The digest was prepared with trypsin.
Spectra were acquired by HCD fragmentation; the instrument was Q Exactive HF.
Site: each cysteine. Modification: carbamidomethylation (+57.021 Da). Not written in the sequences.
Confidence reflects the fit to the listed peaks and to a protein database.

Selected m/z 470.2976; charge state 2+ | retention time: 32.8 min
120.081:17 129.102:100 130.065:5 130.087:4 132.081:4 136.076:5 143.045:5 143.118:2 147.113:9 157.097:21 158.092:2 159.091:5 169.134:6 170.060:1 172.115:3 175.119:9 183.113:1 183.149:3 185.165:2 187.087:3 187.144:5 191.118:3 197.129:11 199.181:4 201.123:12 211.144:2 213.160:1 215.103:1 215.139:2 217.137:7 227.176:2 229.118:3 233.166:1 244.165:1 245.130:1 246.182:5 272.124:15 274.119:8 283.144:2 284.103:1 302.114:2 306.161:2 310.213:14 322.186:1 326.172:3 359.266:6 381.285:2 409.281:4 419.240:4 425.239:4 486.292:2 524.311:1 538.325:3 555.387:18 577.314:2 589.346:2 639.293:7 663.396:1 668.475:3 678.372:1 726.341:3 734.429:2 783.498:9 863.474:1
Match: GVDIPVLVK [firm]
Modified residues: none
Molecular formula: C44H78N10O12
Calculated monoisotopic mass: 938.5801 Da
Intensity explained: 65%
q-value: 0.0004
Stretches of unproven order: G1-V2, P5-V6
Ions assigned: 129.102 is a2 | 157.097 is b2 | 555.387 is y5 | 272.124 is b3 | 310.213 is int(IPV) | 201.123 is int(DI-CO) | 197.129 is int(PV) | 783.498 is y7 | 147.113 is y1 | 359.266 is y3 | 169.134 is int(PV-CO) | 246.182 is y2 | 409.281 is int(PVLV) | 425.239 is int(VDIP) | 130.087 is y1-NH3 | 229.118 is int(DI) | 668.475 is y6 | 326.172 is int(DIP) | 183.149 is int(IP-CO) | 211.144 is int(IP) | 185.165 is int(VL-CO) | 215.103 is int(VD) | 213.160 is int(VL)